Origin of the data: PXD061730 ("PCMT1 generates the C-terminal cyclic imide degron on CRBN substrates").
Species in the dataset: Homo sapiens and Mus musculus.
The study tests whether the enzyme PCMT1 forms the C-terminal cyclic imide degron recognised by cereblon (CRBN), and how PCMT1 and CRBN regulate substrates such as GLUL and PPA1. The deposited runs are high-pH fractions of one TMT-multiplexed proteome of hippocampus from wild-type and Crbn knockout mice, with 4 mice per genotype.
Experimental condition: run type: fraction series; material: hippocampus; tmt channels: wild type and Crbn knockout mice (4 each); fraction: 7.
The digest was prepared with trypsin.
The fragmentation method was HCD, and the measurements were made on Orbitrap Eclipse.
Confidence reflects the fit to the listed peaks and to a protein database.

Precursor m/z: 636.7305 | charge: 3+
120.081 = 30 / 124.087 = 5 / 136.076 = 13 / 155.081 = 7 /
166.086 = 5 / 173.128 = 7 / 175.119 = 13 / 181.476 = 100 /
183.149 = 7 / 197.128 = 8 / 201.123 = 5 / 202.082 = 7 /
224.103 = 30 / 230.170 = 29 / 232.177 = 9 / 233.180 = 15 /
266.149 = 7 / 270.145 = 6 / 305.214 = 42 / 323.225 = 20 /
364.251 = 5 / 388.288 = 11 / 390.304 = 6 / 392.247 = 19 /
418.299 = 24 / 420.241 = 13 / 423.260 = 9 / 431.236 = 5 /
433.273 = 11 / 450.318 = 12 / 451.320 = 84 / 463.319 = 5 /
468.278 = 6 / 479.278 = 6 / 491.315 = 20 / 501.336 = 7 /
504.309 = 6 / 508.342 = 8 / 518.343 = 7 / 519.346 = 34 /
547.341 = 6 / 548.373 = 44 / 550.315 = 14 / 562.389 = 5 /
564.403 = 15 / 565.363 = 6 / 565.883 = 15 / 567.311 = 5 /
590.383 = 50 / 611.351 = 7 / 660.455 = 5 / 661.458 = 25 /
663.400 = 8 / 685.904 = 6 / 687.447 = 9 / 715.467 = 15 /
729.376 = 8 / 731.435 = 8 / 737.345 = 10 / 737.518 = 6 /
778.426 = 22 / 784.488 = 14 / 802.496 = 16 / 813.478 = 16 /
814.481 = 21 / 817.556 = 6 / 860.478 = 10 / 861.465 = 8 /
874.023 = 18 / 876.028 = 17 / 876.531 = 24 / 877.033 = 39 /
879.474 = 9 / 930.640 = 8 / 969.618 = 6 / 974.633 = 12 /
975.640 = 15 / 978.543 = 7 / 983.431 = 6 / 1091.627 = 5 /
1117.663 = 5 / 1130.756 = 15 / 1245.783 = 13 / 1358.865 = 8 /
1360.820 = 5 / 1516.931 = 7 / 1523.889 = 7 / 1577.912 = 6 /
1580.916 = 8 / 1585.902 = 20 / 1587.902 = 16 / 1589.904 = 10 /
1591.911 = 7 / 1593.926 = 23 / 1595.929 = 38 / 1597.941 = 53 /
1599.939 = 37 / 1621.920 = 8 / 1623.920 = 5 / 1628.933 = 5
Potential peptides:
- [TMTpro]-SSALDTVLLRPK[TMTpro] (firm, 99%)
Modifications: a TMTpro tag on the N-terminus and a TMTpro tag on K12; Elemental formula: C73[13C]14H152N18[15N]4O24; Monoisotopic mass: 1907.1701 Da; Precursor mass error: -0.2 ppm; Intensity explained: 24%; Bonds covered: 10 of 11; Protein match: Ubiquitin carboxyl-terminal hydrolase CYLD (Cyld, Q80TQ2); Location: 610-621; Organism: Mus musculus; Precursor neutral mass: 1907.170 Da; Specificity: one end was not made by the enzyme
Fragment ions: 305.214 (cleaved tag), 364.251 (a1), 392.247 (b1), 451.320 (y1), 479.278 (b2), 548.373 (y2), 550.315 (b3), 565.883 (y7^2), 663.400 (b4), 687.447 (y3-NH3), 778.426 (b5), 817.556 (y4), 861.465 (b6-H2O), 879.474 (b6), 930.640 (y5), 978.543 (b7), 1091.627 (b8), 1130.756 (y7), 1245.783 (y8), 1358.865 (y9), 1360.820 (b10), 1516.931 (y11)